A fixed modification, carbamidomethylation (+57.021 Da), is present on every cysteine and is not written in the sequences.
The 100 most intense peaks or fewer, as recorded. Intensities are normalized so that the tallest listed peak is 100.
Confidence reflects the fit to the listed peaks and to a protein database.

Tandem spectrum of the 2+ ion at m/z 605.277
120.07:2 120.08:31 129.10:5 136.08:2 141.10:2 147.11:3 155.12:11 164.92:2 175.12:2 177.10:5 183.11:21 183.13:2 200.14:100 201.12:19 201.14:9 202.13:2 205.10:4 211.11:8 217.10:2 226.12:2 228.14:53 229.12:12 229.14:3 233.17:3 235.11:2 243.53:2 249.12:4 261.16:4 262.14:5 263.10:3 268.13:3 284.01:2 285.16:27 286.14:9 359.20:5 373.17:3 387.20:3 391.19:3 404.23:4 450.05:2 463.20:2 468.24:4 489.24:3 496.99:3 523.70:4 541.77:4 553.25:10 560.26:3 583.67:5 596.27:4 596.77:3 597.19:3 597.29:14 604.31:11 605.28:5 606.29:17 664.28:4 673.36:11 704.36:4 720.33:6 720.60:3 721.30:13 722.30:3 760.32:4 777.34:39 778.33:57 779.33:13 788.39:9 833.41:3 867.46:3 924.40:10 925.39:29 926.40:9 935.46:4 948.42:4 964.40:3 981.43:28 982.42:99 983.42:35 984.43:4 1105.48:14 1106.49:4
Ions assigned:
mz,ion
147.11,y1 +K
262.14,y2 +N[Deamidated]
391.19,y3 +E
664.28,y6 +GSE
721.30,y7 +G
778.33,y8 +G
925.39,y9 +F
463.20,y9(2+)
982.42,y10 +G
228.14,b2 +NL
285.16,b3 +G
489.24,b5 +FG
948.42,b10
129.10,y1-H2O
373.17,y3-H2O
760.32,y8-H2O
964.40,y10-H2O
211.11,b2-NH3
268.13,b3-NH3
200.14,a2
596.27,p-H2O(2+)
605.28,p(2+)
177.10,GF-CO internal
205.10,GF internal
120.08,imm F
201.14,a2 M+1
229.14,b2 M+1
596.77,p-H2O(2+) M+1
722.30,y7 M+1
779.33,y8 M+1
926.40,y9 M+1
983.42,y10 M+1
984.43,y10 M+2
Possible sequences:
- NLGFGGGSEEN[Deamidated]K, very strong
PTMs: deamidation on N11
Elemental formula: C50H76N14O21
Source protein: Complexin-4 (CPLX4, Q7Z7G2)
Precursor neutral mass: 1208.539 Da

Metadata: Species sampled: Homo sapiens. Enzymatic digestion was performed using trypsin. Spectra were acquired by HCD fragmentation.